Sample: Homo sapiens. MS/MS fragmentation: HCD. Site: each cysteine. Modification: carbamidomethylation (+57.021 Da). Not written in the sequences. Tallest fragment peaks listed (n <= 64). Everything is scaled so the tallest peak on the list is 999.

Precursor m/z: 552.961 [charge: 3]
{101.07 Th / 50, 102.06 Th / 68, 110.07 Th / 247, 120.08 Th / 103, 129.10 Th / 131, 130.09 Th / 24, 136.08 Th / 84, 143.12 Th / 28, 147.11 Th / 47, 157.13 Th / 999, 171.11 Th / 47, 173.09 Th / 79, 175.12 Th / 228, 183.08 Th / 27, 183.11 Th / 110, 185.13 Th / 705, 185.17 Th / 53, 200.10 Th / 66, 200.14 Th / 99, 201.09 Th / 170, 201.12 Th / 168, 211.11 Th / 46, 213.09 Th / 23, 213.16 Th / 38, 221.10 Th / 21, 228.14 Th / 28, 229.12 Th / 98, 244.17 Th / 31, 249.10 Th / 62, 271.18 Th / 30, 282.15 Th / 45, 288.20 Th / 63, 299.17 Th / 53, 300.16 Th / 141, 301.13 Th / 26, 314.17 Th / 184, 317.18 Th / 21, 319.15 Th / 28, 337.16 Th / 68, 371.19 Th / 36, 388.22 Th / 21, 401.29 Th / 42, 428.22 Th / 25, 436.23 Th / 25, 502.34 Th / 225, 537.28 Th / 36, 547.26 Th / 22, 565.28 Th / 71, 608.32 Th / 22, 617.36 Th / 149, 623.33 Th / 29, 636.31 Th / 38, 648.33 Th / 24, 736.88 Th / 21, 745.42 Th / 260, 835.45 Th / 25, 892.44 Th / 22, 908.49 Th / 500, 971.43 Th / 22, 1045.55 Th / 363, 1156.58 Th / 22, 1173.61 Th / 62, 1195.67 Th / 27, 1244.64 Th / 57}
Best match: LAEVAQHYQDTLIR
Match confidence: 0.99
Mods: none; Elemental formula: C73H117N21O23; Cleavages seen: 12 of 13; Organism: Homo sapiens; Order not fixed by the main ion series: L1-A2
Assignments:
{101.07 Th / 50 <immonium Q>, 102.06 Th / 68 <immonium E>, 110.07 Th / 247 <immonium H>, 120.08 Th / 103 <unassigned>, 129.10 Th / 131 <unassigned>, 130.09 Th / 24 <unassigned>, 136.08 Th / 84 <immonium Y>, 143.12 Th / 28 <int. VA-CO>, 147.11 Th / 47 <unassigned>, 157.13 Th / 999 <a2>, 171.11 Th / 47 <int. VA>, 173.09 Th / 79 <int. AE-CO>, 175.12 Th / 228 <y1>, 183.08 Th / 27 <int. AE-H2O>, 183.11 Th / 110 <unassigned>, 185.13 Th / 705 <b2>, 185.17 Th / 53 <unassigned>, 200.10 Th / 66 <int. AQ>, 200.14 Th / 99 <unassigned>, 201.09 Th / 170 <int. AE>, 201.12 Th / 168 <int. EV-CO>, 211.11 Th / 46 <int. EV-H2O>, 213.09 Th / 23 <unassigned>, 213.16 Th / 38 <unassigned>, 221.10 Th / 21 <unassigned>, 228.14 Th / 28 <unassigned>, 229.12 Th / 98 <int. EV>, 244.17 Th / 31 <unassigned>, 249.10 Th / 62 <unassigned>, 271.18 Th / 30 <y2-NH3>, 282.15 Th / 45 <int. AEV-H2O>, 288.20 Th / 63 <y2>, 299.17 Th / 53 <int. VAQ>, 300.16 Th / 141 <int. AEV>, 301.13 Th / 26 <int. HY>, 314.17 Th / 184 <b3>, 317.18 Th / 21 <unassigned>, 319.15 Th / 28 <unassigned>, 337.16 Th / 68 <int. AQH>, 371.19 Th / 36 <int. AEVA>, 388.22 Th / 21 <unassigned>, 401.29 Th / 42 <y3>, 428.22 Th / 25 <int. EVAQ>, 436.23 Th / 25 <int. VAQH>, 502.34 Th / 225 <y4>, 537.28 Th / 36 <unassigned>, 547.26 Th / 22 <unassigned>, 565.28 Th / 71 <unassigned>, 608.32 Th / 22 <unassigned>, 617.36 Th / 149 <y5>, 623.33 Th / 29 <unassigned>, 636.31 Th / 38 <unassigned>, 648.33 Th / 24 <unassigned>, 736.88 Th / 21 <y12++>, 745.42 Th / 260 <y6>, 835.45 Th / 25 <unassigned>, 892.44 Th / 22 <unassigned>, 908.49 Th / 500 <y7>, 971.43 Th / 22 <unassigned>, 1045.55 Th / 363 <y8>, 1156.58 Th / 22 <y9-NH3>, 1173.61 Th / 62 <y9>, 1195.67 Th / 27 <unassigned>, 1244.64 Th / 57 <y10>}